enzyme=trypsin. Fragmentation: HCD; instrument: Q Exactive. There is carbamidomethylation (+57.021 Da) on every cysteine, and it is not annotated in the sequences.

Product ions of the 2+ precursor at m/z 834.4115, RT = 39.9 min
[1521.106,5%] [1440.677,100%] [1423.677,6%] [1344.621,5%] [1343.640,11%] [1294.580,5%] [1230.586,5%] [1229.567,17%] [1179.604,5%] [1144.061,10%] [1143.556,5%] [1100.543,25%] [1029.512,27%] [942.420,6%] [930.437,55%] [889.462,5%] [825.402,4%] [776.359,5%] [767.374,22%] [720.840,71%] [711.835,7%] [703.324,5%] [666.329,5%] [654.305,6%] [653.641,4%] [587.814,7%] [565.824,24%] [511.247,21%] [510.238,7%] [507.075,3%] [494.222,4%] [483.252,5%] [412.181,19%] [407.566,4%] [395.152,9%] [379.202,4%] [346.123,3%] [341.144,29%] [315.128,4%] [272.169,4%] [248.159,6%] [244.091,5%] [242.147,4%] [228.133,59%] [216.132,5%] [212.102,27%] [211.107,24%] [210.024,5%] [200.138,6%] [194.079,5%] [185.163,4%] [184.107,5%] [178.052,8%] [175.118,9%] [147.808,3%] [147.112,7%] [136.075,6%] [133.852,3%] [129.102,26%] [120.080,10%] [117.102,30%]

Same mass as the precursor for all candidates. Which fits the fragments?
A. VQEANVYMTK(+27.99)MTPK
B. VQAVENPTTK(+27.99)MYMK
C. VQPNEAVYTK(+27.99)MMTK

Answer: C

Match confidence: 90%
Peak assignments:
| m/z | ion |
|---|---|
| 147.112 | y1 |
| 248.159 | y2 |
| 379.202 | y3 |
| 510.238 | y4 |
| 666.329 | y5 |
| 767.374 | y6 |
| 930.437 | y7 |
| 1029.512 | y8 |
| 1100.543 | y9 |
| 1229.567 | y10 |
| 1343.640 | y11 |
| 1440.677 | y12 |
| 720.840 | y12++ |
| 228.133 | b2 |
| 129.102 | y1-H2O |
| 711.835 | y12-H2O++ |
| 776.359 | y13-NH3++ |
| 211.107 | b2-NH3 |
| 200.138 | a2 |
| 825.402 | precursor-H2O++ |
| 184.107 | int PN-CO |
| 212.102 | int PN |
| 244.091 | int NE |
| 315.128 | int NEA |
| 341.144 | int PNE |
| 412.181 | int PNEA |
| 511.247 | int PNEAV |
| 136.075 | imm. Y |